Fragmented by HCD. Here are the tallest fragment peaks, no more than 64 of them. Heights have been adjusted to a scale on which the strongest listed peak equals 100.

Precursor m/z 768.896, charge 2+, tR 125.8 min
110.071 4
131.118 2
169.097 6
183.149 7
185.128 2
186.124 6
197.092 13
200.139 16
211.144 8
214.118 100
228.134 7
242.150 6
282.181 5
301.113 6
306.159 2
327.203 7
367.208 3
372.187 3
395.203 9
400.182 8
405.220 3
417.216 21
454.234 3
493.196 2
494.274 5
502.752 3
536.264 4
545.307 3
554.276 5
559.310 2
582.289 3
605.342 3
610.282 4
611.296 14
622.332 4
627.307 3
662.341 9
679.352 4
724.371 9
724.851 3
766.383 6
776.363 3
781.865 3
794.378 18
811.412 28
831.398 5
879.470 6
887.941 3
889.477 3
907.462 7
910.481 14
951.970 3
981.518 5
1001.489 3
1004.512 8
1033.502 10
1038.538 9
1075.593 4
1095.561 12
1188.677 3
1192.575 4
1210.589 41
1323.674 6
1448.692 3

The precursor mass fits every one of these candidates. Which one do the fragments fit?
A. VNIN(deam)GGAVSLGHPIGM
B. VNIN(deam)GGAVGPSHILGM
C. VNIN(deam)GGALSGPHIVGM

The peptide is VNIN(deam)GGAVSLGHPIGM (A).

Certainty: confident
Fragment assignments:
214.118 b2+
1210.589 y13+
811.412 y8+
417.216 y4+
200.139 internal NI-CO
910.481 y9+
611.296 y6+
197.092 b2-NH3+
1095.561 y12+
1038.538 y11+
395.203 internal SLGH
662.341 y14++
211.144 internal PI
400.182 internal NIN(deam)G
183.149 internal PI-CO
327.203 b3+
228.134 internal NI
1323.674 y14+
301.113 internal N(deam)GGA
186.124 a2+
554.276 y5+
981.518 y10+
110.071 imm H
1192.575 y13-H2O+
610.282 b7-NH3+
627.307 b7+